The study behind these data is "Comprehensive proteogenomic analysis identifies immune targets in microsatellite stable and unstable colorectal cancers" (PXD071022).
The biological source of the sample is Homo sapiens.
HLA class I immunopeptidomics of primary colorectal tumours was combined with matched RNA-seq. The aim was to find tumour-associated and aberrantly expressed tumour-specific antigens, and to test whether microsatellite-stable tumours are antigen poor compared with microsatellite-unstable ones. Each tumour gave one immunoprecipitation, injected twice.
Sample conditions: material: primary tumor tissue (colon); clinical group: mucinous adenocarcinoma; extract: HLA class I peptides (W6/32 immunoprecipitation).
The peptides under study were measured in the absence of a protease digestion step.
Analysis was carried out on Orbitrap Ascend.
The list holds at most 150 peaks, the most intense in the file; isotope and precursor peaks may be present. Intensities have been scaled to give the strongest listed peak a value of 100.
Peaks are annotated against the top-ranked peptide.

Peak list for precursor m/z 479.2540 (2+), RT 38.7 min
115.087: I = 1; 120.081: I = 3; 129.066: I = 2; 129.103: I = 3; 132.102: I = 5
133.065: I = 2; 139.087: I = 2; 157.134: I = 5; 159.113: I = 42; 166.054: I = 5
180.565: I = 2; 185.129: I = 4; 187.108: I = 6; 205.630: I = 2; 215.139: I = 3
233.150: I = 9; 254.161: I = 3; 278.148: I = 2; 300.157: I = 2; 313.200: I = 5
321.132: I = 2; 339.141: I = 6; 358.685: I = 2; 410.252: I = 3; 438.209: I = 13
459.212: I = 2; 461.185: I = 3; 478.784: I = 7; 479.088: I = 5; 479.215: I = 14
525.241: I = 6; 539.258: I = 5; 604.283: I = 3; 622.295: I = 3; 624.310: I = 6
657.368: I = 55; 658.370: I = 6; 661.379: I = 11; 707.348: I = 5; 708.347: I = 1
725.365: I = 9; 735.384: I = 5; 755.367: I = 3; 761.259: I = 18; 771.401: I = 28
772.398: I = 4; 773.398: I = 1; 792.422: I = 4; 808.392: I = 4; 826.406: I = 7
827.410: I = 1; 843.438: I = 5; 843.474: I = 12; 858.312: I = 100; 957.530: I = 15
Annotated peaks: 132.102 y1; 233.150 y2; 771.401 y7; 187.108 b2; 525.241 b5; 624.310 b6; 725.365 b7; 826.406 b8; 215.139 y2-H2O; 707.348 b7-H2O; 808.392 b8-H2O; 159.113 a2; 321.132 int(NSH-H2O); 339.141 int(NSH); 438.209 int(VNSH); 708.347 b7-H2O iso1; 772.398 y7 iso1; 773.398 y7 iso2; 827.410 b8 iso1
Peptide call: SVNSHVTTL
Assignment confidence: secure
Modified residues: none; Chemical formula: C40H68N12O15; Error: +0.8 ppm; Share of listed intensity explained: 33%; Bonds covered: 5 of 8; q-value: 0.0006; Protein's organism: Homo sapiens